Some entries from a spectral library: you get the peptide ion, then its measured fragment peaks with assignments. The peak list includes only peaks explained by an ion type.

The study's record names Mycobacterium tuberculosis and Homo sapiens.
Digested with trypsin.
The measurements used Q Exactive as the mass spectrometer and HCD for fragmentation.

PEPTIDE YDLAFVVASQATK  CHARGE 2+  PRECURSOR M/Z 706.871
136.075,999 <imm(Y)>;
279.096,610 <b2>;
120.081,550 <imm(F)>;
704.391,448 <y7>;
392.181,354 <b3>;
950.528,351 <y9>;
803.460,310 <y8>;
605.325,305 <y6>;
129.102,302 <y1-H2O>;
534.287,238 <y5>;
251.102,206 <a2>;
300.155,166 <internal-DLA>;
1021.570,159 <y10>;
147.112,144 <y1>;
201.123,142 <internal-DL-CO>;
229.117,132 <internal-DL>;
219.112,122 <internal-AF>;
319.196,119 <y3>;
219.148,107 <internal-FV-CO>;
287.134,105 <internal-ASQ>;
358.169,102 <internal-ASQA>;
130.086,97 <y1-NH3>;
318.179,92 <internal-AFV>;
429.242,89 <y4-H2O>;
185.128,86 <internal-LA>;
216.097,83 <internal-SQ>;
101.071,79 <imm(Q)>;
248.160,78 <y2>;
143.117,74 <internal-VA-CO>;
332.196,71 <internal-LAF>;
171.112,70 <internal-VA>;
191.117,70 <internal-AF-CO>;
159.076,67 <internal-AS>;
463.214,67 <b4>;
258.143,41 <internal-VAS>;
247.143,41 <internal-FV>
Estimated confidence: 0.99